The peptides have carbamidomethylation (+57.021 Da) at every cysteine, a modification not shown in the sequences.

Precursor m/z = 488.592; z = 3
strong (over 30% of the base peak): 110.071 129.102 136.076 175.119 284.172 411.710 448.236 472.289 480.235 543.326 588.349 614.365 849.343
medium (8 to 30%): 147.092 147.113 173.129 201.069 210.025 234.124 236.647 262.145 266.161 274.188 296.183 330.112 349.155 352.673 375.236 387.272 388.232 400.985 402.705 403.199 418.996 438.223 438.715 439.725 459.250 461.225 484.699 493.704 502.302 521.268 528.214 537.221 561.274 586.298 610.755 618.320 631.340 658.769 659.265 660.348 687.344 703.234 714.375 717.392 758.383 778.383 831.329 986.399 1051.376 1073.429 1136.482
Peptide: RKDADTYAAPISR
P(correct): 99%
PTMs: none; Elemental formula: C62H102N20O21; Share of listed intensity explained: 30%; Cleavages seen: 7 of 12; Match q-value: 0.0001; Organism: Mycobacterium tuberculosis; Order taken from the database: R1-D5, I11-S12
Assigned peaks:
m/z 136.076: imm. Y
m/z 175.119: y1
m/z 236.647: y4²⁺
m/z 375.236: y3
m/z 403.199: int. YAAP
m/z 461.225: b8²⁺
m/z 472.289: y4
m/z 543.326: y5
m/z 586.298: b5
m/z 614.365: y6
m/z 687.344: b6

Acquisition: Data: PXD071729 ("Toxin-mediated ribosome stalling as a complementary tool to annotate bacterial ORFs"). This one is from Mycobacterium tuberculosis H37Rv. Protease for the digest: trypsin. The data come from Orbitrap Eclipse.